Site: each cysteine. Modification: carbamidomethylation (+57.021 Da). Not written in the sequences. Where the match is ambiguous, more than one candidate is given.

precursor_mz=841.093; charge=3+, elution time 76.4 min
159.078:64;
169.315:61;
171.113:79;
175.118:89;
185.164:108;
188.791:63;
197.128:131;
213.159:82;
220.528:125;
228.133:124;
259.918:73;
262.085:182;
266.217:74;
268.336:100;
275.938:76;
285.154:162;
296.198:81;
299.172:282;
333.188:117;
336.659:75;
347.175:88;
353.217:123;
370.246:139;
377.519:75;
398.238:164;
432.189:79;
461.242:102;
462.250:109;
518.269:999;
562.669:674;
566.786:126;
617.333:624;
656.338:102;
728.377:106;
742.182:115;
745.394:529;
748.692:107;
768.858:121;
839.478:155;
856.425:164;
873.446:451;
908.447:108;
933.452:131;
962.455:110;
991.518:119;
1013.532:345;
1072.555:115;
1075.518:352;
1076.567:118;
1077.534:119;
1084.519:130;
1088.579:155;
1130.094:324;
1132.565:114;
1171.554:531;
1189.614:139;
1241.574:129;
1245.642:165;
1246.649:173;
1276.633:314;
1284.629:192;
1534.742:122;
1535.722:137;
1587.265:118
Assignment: TCFSPNRVIGLSSDLQQVGGASAR selected as M+1 (prob. 90%)
Matched intensity: 54% | Cleavages seen: 14 of 23 | Protein: Eukaryotic translation initiation factor 3 subunit F (EIF3F, O00303) | Species: Homo sapiens | Observed mass: 2520.257 Da (M+1 peak) | Order not fixed by the main ion series: T1-C2, F3-R7, S12-D14, G20-A21, S22-A23
Fragment ions: 175.12 is y1; 333.19 is y3; 461.24 is y5; 518.27 is y6; 617.33 is y7; 745.39 is y8; 873.45 is y9; 1130.09 is y22++; 262.09 is b2; 432.19 is b7++; 962.46 is b8; 1075.52 is b9; 1132.57 is b10; 566.79 is b10++; 1245.64 is b11; 1534.74 is b14; 728.38 is y8-NH3; 856.43 is y9-NH3; 1084.52 is y11-NH3; 1171.55 is y12-NH3; 159.08 is internal AS; 171.11 is internal IG; 185.16 is internal VI-CO; 213.16 is internal VI; 228.13 is internal QV; 285.15 is internal QVG; 1246.65 is b11 isotope

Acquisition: Sample origin: Homo sapiens. Recorded for this sample: strain: NB4; material: cells; medium: RPMI-1640; method: label-free nanoLC-MS/MS, Q Exactive, Top10 HCD. The sample was digested using trypsin. Which fragmentation method? HCD.